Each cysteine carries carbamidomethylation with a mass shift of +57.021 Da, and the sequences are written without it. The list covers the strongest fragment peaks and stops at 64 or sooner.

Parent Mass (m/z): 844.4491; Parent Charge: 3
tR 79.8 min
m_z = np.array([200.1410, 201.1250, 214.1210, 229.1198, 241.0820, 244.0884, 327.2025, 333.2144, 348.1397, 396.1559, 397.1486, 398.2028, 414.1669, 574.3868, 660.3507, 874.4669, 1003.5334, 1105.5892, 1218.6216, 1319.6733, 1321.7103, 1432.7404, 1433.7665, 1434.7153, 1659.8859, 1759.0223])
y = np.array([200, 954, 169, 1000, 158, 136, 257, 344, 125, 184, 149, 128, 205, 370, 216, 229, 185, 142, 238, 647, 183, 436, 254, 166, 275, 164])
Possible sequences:
1. VEENSTIVNLLTNTENADKISVK [0.90]
PTMs: none; Elemental formula: C107H183N29O41; Calculated monoisotopic mass: 2530.3126 Da; Share of listed intensity explained: 65%; Source protein: Cell shape-determining protein MreC (mreC, Q8DMY2); Residues whose order the peaks leave open: V1-E2, E3-V8, N9-L10, N13-T14, E15-D18, K19-I20, S21-K23
Ions assigned: 201.1250: a2, 229.1198: b2, 327.2025: int IVN, 333.2144: y3, 574.3868: y5, 660.3507: y12 2+, 1003.5334: y9, 1218.6216: y11, 1319.6733: y12, 1432.7404: y13, 1659.8859: y15

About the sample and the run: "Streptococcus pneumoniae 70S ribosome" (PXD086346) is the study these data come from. Species sampled: Streptococcus pneumoniae TIGR4. Peptides were produced with trypsin as the protease. Acquisition instrument: Q Exactive HF.